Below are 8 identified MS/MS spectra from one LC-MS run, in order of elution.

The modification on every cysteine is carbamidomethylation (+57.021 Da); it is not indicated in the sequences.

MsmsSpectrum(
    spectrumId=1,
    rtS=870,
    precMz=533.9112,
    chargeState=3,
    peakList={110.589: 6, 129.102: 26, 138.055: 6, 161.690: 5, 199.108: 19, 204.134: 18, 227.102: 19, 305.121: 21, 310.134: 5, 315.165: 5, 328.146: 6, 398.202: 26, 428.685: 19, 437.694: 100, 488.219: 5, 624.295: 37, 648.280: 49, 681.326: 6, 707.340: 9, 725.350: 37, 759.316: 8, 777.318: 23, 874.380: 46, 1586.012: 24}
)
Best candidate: KPGDPETPEGEEEGK at M+1 (good, 90%)
Molecular formula: C66H103N17O29
Bonds covered: 6 of 14
Precursor neutral mass: 1598.712 Da (M+1 peak)
Matched peaks:
- y2, 204.134
- y6, 648.280
- y7, 777.318
- y8, 874.380
- y8^2, 437.694
- y9^2, 488.219
- b4, 398.202
- b6, 624.295
- b7, 725.350
- y1-H2O, 129.102
- y3-H2O, 315.165
- y7-H2O, 759.316
- y8-H2O^2, 428.685
- b7-H2O, 707.340
- internal TP, 199.108
- internal PE, 227.102

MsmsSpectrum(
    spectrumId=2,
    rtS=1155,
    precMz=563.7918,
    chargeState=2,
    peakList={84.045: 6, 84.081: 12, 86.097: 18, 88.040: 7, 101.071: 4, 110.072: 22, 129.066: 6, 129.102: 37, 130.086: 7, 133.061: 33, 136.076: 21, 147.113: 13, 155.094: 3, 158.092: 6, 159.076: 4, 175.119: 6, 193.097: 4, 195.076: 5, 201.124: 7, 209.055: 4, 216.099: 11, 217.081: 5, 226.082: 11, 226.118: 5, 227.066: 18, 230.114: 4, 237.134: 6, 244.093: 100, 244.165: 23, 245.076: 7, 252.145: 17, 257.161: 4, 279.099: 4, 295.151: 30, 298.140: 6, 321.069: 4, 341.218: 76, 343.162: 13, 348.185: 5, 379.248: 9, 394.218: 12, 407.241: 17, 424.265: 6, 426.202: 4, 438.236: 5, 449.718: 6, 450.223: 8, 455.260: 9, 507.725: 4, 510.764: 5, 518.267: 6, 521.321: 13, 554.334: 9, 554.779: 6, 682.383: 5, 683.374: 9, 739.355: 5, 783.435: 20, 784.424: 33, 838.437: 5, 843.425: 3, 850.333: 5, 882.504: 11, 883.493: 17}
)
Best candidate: DQVTQ[+0.9840]VNPPK (firm, 98%)
Molecular formula: C48H79N13O18
Bonds covered: 8 of 9
Precursor neutral mass: 1125.569 Da
Matched peaks:
- y1, 147.113
- y2, 244.165
- y3, 341.218
- y4, 455.260
- y5, 554.334
- y6, 683.374
- y7, 784.424
- y8, 883.493
- b2, 244.093
- b3, 343.162
- y1-H2O, 129.102
- y1-NH3, 130.086
- y4-NH3, 438.236
- b2-H2O, 226.082
- b2-NH3, 227.066
- b4-H2O, 426.202
- a1, 88.040
- a2, 216.099
- precursor-H2O^2, 554.779
- internal VT, 201.124
- imm(Q-NH3), 84.045
- imm(K-NH3), 84.081
- imm(Q), 101.071

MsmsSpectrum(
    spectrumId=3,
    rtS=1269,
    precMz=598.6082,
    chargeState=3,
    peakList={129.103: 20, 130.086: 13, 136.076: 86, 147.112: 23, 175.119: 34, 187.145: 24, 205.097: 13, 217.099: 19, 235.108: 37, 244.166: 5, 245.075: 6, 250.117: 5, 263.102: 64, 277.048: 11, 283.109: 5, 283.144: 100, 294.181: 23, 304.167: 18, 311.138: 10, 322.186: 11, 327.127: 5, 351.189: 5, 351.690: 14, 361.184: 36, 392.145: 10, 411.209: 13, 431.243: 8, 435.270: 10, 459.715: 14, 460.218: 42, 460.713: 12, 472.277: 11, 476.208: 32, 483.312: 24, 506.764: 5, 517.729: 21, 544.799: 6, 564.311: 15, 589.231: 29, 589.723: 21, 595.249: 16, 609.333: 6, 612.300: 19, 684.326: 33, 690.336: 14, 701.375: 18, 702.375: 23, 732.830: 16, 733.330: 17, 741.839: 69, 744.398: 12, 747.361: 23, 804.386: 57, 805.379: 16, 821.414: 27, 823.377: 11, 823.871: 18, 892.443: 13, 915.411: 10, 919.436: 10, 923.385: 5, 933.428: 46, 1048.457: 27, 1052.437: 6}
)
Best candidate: FYDGSGGNNHAIEHFK at M+1 (firm, 99%)
Molecular formula: C80H109N23O25
Bonds covered: 8 of 15
Precursor neutral mass: 1792.803 Da (M+1 peak)
Matched peaks:
- y1, 147.112
- y2, 294.181
- y3, 431.243
- y6, 744.398
- y11^2, 612.300
- y13^2, 684.326
- y14^2, 741.839
- y15^2, 823.377
- b2, 311.138
- y1-H2O, 129.103
- y1-NH3, 130.086
- y14-H2O^2, 732.830
- y14-NH3^2, 733.330
- a2, 283.144
- internal HAI, 322.186
- imm(Y), 136.076

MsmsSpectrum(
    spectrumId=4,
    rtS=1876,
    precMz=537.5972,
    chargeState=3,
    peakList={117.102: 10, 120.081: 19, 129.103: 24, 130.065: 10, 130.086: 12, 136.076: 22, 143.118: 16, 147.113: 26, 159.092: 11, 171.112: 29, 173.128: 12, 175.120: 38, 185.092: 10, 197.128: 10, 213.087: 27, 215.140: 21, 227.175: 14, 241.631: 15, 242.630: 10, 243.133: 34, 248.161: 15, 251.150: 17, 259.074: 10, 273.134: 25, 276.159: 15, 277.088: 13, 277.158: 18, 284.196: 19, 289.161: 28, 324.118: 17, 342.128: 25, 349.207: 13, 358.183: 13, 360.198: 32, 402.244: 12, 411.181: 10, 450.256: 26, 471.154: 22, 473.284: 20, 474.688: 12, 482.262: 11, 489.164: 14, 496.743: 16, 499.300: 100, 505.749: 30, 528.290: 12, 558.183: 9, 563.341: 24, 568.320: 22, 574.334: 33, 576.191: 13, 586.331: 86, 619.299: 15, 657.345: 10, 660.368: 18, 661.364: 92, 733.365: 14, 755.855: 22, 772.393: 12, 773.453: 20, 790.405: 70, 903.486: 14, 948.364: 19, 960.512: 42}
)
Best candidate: VCLHCYDVLTTTK at M+1 (good, 90%)
Molecular formula: C69H112N18O22S2
Bonds covered: 8 of 12
Precursor neutral mass: 1609.770 Da (M+1 peak)
Matched peaks:
- y1, 147.113
- y2, 248.161
- y3, 349.207
- y4, 450.256
- y5, 563.341
- y10^2, 619.299
- y12^2, 755.855
- b7, 948.364
- b7^2, 474.688
- y1-H2O, 129.103
- y1-NH3, 130.086
- imm(Y), 136.076

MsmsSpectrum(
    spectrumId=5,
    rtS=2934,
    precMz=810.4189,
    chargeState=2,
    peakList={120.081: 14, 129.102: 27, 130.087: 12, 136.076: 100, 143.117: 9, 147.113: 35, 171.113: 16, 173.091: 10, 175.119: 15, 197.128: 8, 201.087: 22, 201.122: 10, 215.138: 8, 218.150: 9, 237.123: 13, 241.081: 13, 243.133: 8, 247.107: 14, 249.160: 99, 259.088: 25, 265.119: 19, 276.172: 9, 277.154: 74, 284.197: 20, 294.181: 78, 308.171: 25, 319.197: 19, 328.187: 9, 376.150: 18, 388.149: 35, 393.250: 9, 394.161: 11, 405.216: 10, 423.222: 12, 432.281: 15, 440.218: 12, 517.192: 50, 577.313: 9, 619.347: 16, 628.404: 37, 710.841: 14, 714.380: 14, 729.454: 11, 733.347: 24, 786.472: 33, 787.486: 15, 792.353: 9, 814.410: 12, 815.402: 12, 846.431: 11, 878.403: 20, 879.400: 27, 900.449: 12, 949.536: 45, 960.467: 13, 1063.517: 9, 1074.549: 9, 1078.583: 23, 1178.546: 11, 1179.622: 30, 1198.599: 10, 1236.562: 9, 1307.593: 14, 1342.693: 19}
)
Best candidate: YLYTEYGTPVLTAK at M+1 (good, 90%)
Molecular formula: C77H115N15O23
Bonds covered: 11 of 13
Precursor neutral mass: 1618.823 Da (M+1 peak)
Matched peaks:
- y1, 147.113
- y2, 218.150
- y3, 319.197
- y4, 432.281
- y6, 628.404
- y7, 729.454
- y8, 786.472
- y9, 949.536
- y10, 1078.583
- y11, 1179.622
- y12, 1342.693
- b2, 277.154
- b3, 440.218
- y1-H2O, 129.102
- y1-NH3, 130.087
- y2-NH3, 201.122
- a2, 249.160
- internal TA, 173.091
- internal PV, 197.128
- internal LT, 215.138
- internal YT-CO, 237.123
- internal YT-H2O, 247.107
- internal YT, 265.119
- internal YTE-H2O, 376.150
- internal YTE, 394.161
- imm(Y), 136.076

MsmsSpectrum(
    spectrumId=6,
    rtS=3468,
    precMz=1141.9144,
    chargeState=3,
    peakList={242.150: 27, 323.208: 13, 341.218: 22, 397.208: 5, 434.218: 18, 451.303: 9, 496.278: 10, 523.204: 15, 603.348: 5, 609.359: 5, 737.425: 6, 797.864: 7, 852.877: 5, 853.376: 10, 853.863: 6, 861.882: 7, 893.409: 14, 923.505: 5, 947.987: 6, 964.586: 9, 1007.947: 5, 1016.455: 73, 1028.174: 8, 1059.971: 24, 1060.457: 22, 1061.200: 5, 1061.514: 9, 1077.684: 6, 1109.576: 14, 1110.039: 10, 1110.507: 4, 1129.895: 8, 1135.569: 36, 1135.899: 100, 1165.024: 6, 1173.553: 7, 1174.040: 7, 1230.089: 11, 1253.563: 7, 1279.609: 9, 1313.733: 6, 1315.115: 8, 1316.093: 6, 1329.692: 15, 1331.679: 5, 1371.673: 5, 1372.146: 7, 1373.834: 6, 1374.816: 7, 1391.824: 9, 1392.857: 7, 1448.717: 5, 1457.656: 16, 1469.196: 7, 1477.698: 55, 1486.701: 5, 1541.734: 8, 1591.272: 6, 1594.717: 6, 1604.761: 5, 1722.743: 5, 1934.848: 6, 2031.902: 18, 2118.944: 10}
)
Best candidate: QIVKPDIAVIQVSPPDQHGFCSLGTSVDCVR at M+1 (firm, 99%)
Molecular formula: C148H240N42O47S2
Bonds covered: 17 of 30
Precursor neutral mass: 3422.721 Da (M+1 peak)
Matched peaks:
- y3, 434.218
- y8, 893.409
- y11, 1253.563
- y13, 1457.656
- y14, 1594.717
- y14^2, 797.864
- y15, 1722.743
- y15^2, 861.882
- y17, 1934.848
- y18, 2031.902
- y18^2, 1016.455
- y19, 2118.944
- y19^2, 1059.971
- y21^2, 1173.553
- y22^2, 1230.089
- y23^2, 1279.609
- y24^2, 1315.115
- y25^2, 1371.673
- y27^2, 1477.698
- y28^2, 1541.734
- y28^3, 1028.174
- y29^2, 1591.272
- y29^3, 1061.200
- b2, 242.150
- b3, 341.218
- b9, 964.586
- b10, 1077.684
- b13, 1391.824
- y15-H2O^2, 852.877
- y15-NH3^2, 853.376
- y18-NH3^2, 1007.947
- y21-NH3^2, 1165.024
- y27-NH3^2, 1469.196
- b3-H2O, 323.208
- b4-H2O, 451.303
- b13-H2O, 1373.834
- b13-NH3, 1374.816
- precursor-H2O^3, 1135.569
- precursor-NH3^3, 1135.899
- internal PDIA, 397.208
- internal PDIAV, 496.278
- internal PDIAVI, 609.359

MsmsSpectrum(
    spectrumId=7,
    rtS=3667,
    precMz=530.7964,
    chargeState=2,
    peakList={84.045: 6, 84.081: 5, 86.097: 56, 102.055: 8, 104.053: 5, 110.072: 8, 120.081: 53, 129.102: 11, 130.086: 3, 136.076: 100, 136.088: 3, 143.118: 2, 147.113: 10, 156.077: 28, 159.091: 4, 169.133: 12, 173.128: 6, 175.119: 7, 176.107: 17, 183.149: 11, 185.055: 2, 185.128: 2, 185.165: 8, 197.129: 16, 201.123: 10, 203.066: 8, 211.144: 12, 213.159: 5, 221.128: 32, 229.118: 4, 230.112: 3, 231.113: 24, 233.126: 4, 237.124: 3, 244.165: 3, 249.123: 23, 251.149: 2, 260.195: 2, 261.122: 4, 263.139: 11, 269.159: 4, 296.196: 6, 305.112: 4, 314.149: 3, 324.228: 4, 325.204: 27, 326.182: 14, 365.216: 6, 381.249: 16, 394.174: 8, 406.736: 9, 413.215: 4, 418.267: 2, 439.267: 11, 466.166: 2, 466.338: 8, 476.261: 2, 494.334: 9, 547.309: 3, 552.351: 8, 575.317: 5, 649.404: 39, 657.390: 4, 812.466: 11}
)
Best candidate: FTYPLLGIH (firm, 99%)
Molecular formula: C53H77N11O12
Bonds covered: 7 of 8
Precursor neutral mass: 1059.578 Da
Matched peaks:
- y1, 156.077
- y2, 269.159
- y3, 326.182
- y4, 439.267
- y5, 552.351
- y6, 649.404
- y6^2, 325.204
- y7, 812.466
- y7^2, 406.736
- b2, 249.123
- y2-H2O, 251.149
- b2-H2O, 231.113
- b3-H2O, 394.174
- a2, 221.128
- internal PL-CO, 183.149
- internal PL, 211.144
- internal YP-CO, 233.126
- internal YP, 261.122
- internal PLL, 324.228
- internal PLLG, 381.249
- internal PLLGI, 494.334
- imm(L/I), 86.097
- imm(H), 110.072
- imm(F), 120.081
- imm(Y), 136.076

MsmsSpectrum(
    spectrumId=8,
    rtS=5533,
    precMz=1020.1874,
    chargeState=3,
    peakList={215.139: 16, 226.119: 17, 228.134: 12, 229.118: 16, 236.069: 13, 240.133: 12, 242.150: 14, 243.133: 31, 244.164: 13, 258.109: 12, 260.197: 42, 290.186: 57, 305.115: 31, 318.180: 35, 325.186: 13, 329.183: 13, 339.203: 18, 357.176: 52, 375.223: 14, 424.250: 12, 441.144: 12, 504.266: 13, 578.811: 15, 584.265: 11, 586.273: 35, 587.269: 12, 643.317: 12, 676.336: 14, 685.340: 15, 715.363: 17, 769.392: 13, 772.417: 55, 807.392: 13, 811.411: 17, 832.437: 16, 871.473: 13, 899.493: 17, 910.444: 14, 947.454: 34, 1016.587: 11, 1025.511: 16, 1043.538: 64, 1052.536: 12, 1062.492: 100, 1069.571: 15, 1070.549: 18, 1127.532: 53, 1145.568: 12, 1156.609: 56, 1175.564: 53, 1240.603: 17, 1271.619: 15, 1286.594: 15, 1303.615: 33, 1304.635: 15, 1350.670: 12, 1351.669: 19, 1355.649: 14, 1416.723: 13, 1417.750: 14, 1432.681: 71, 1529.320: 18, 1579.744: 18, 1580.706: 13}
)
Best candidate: ISASLNELSQILENIEQIDDTNLEDIK at M+1 (good, 85%) or ISASLNELSQILEN[+0.9840]IEQIDDTNLEDIK (speculative, 5%)
Molecular formula: C130H217N33O51
Bonds covered: 12 of 26
Precursor neutral mass: 3057.540 Da (M+1 peak)
Matched peaks for the leading candidate:
- y2, 260.197
- y3, 375.223
- y4, 504.266
- y7, 832.437
- y8, 947.454
- y9, 1062.492
- y10, 1175.564
- y11, 1303.615
- y12, 1432.681
- b7, 715.363
- b10, 1043.538
- b11, 1156.609
- y11-NH3, 1286.594
- y11-H2O^2, 643.317
- b8-NH3, 811.411
- b10-H2O, 1025.511
- a3, 244.164
- internal LSQ, 329.183
- internal LNE, 357.176

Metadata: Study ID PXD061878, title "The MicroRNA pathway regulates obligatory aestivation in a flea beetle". Sample from Psylliodes chrysocephalus. Proteolysis: trypsin. The measurements used Q Exactive as the mass spectrometer and HCD for fragmentation.